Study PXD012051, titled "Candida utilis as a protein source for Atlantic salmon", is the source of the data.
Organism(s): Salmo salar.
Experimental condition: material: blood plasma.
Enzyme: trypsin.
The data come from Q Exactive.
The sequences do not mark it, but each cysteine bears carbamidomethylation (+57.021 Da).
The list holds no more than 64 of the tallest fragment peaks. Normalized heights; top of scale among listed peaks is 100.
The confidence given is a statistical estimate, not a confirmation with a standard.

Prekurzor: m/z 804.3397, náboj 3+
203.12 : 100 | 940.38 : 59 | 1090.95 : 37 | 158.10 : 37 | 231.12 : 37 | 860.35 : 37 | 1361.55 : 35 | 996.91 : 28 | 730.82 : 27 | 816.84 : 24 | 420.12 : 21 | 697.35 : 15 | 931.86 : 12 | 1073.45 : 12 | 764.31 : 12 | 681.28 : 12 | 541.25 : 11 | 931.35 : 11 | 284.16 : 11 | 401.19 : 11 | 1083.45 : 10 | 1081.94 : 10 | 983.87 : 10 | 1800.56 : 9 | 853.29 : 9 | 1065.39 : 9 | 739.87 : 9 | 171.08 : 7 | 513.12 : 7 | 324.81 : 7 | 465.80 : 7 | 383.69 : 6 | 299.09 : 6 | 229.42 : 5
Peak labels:
| m/z | ion |
|---|---|
| 541.25 | y_4+ |
| 697.35 | y_5+ +R |
| 1073.45 | y_8+ +CSE |
| 1361.55 | y_10+ +CQ |
| 681.28 | y_10++ |
| 730.82 | y_11++ +V |
| 816.84 | y_13++ +GD |
| 860.35 | y_14++ +S |
| 940.38 | y_15++ +C |
| 996.91 | y_16++ +L |
| 1090.95 | y_18++ +ST |
| 231.12 | b_2+ +MV |
| 931.35 | y_15-H2O++ |
| 931.86 | y_15-NH3++ |
| 1081.94 | y_18-H2O++ |
| 401.19 | b_4-H2O+ |
| 203.12 | a_2+ |
| 420.12 | CSGD internal |
Candidate: MVSTLCSGDVCQCSERPCHK, probability 0.99
Monoisotopic mass: 2409.9956 Da
Matched intensity: 75%
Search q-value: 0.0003
Taxon: Salmo salar
Precursor neutral mass: 2409.997 Da
Residues the ladder does not order: M1-V2, S3-T4, G8-D9, C11-Q12, C13-E15, P17-K20